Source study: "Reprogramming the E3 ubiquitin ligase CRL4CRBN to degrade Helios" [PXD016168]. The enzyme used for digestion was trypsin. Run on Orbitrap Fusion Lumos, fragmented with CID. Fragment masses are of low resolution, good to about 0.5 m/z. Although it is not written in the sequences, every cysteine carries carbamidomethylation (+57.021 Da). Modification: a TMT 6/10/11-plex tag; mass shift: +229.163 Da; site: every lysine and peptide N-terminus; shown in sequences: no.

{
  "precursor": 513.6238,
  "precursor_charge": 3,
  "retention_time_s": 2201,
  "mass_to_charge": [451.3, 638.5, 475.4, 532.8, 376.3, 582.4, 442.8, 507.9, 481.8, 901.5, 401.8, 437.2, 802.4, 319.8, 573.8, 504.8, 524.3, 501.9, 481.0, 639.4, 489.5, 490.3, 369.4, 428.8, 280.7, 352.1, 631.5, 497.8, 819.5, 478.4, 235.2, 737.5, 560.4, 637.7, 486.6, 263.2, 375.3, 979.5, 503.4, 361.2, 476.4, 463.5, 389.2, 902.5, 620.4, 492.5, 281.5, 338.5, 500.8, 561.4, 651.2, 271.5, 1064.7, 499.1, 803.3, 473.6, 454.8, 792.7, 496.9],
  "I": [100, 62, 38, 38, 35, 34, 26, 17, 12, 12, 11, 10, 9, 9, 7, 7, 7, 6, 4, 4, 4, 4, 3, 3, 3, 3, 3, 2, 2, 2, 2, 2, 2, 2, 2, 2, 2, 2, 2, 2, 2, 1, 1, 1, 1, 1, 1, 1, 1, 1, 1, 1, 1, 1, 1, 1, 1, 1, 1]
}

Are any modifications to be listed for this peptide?
No, none to report.

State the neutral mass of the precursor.
First m/z − 1.00728, then × 3: 1537.850 Da.

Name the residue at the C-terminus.
Lysine (K)

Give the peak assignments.
376.3 y1 +K, 475.4 y2 +V, 489.5 b7++, 532.8 b8++ +S, 582.4 b9++ +V, 507.9 precursor-H2O+++, 476.4 y2 13C

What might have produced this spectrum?
NFSPSTNSVK [99%]

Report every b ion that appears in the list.
b7, b8 and b9.

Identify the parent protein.
Vasculin (GPBP1, Q86WP2), residues 258 to 267.

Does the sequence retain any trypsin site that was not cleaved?
None present.

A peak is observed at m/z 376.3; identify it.
That peak, m/z 376.3, is y1: the last residue (K), charge 1+.